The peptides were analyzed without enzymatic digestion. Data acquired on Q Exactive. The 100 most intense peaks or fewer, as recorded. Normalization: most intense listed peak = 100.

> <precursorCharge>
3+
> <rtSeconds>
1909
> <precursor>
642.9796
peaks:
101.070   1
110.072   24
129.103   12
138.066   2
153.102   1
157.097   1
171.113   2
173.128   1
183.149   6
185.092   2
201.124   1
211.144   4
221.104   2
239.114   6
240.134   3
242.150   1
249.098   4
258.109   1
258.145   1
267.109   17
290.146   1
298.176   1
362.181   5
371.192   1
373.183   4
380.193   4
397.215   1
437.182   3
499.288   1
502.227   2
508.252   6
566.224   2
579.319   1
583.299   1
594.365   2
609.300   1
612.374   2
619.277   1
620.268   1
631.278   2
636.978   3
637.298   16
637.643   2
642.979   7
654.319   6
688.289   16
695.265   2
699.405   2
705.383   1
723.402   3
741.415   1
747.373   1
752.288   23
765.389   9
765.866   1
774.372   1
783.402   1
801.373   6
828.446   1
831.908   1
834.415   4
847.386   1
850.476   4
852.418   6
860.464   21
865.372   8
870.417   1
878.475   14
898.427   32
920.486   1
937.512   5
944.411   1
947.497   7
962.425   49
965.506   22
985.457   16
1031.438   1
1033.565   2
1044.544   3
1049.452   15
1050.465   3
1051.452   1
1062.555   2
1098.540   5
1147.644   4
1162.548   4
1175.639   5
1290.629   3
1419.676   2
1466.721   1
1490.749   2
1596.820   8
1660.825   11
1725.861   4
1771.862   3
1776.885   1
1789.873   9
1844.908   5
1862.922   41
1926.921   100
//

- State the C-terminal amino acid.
  Aspartate, symbol D.

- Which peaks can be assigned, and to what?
    101.070 imm(Q)
  110.072 imm(H)
  157.097 internal-SP-CO
  171.113 internal-LG
  173.128 internal-LS-CO
  183.149 internal-PL-CO
  185.092 internal-SP
  201.124 internal-LS
  211.144 internal-PL
  239.114 a2
  240.134 internal-EK-H2O
  242.150 internal-LQ
  249.098 b2-H2O
  258.109 internal-QE
  258.145 internal-EK
  267.109 b2
  290.146 y2
  298.176 internal-LSP
  362.181 b3-H2O
  371.192 internal-ELQ
  373.183 y3-CH4SO
  380.193 b3
  437.182 y3
  499.288 internal-LQEK
  502.227 y4-CH4SO
  508.252 b4
  566.224 y4
  579.319 b10-H2O^2
  609.300 a5
  620.268 b5-NH3
  636.978 precursor-H2O^3
  637.298 b5
  642.979 precursor^3
  688.289 y6-CH4SO
  695.265 y5
  747.373 b6-H2O
  752.288 y6
  765.389 b6
  765.866 y13-NH3^2
  774.372 y13^2
  801.373 y7-CH4SO
  850.476 a7
  860.464 b7-H2O
  865.372 y7
  878.475 b7
  898.427 y8-CH4SO
  937.512 a8
  944.411 y8-H2O
  947.497 b8-H2O
  962.425 y8
  965.506 b8
  985.457 y9-CH4SO
  1031.438 y9-H2O
  1044.544 b9-H2O
  1049.452 y9
  1062.555 b9
  1098.540 y10-CH4SO
  1147.644 a10
  1162.548 y10
  1175.639 b10
  1290.629 y11
  1419.676 y12
  1490.749 b13
  1596.820 y14-CH4SO
  1660.825 y14
  1725.861 y15-CH4SO
  1771.862 y15-H2O
  1789.873 y15
  1926.921 precursor

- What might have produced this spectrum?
  * HELQEKLSPLGEEM[Oxidation]RD	confident, 99%

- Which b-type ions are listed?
  b2, b3, b4, b5, b6, b7, b8, b9, b10 and b13.

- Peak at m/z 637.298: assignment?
  The peak at m/z 637.298 comes from b5, that is, the first 5 residues (HELQE), charge 1+.

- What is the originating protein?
  Apolipoprotein A-I (APOA1, P02647), residues 159 to 174.